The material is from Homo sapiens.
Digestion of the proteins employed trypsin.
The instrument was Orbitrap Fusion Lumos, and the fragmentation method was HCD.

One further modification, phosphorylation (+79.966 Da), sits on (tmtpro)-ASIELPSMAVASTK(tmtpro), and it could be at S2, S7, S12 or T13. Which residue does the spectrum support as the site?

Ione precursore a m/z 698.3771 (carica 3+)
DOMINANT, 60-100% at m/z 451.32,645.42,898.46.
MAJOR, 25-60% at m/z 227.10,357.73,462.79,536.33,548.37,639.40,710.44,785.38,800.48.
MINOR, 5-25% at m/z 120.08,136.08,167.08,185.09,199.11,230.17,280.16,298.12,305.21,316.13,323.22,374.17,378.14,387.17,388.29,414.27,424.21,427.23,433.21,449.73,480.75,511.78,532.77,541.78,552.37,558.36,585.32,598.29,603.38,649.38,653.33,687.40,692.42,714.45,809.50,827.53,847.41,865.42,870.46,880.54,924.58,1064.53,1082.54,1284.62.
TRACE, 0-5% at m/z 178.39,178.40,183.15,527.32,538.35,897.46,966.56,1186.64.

site: S2 | peptide: (tmtpro)-AS(ph)IELPSMAVASTK(tmtpro). Localization to S2 is in line with b4 at 785.38 and b5 at 898.46; localization to S7 is not. S2, not S12, is consistent with y3 at 639.40, y4 at 710.44 and b5 at 898.46. y3 at 639.40, y4 at 710.44 and b5 at 898.46: consistent with S2, not with T13.

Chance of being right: 99%
Fragment ions: [(451.32, "y1"), (552.37, "y2"), (639.40, "y3"), (710.44, "y4"), (809.50, "y5"), (880.54, "y6"), (785.38, "b4"), (898.46, "b5"), (1082.54, "b7"), (1284.62, "b9"), (692.42, "y4-H2O"), (558.36, "b3-H3PO4"), (687.40, "b4-H3PO4"), (800.48, "b5-H3PO4"), (1064.53, "b7-H2O"), (1186.64, "b9-H3PO4"), (870.46, "a5"), (298.12, "internal PSM-H2O"), (316.13, "internal PSM"), (387.17, "internal PSMA"), (305.21, "intact tag")]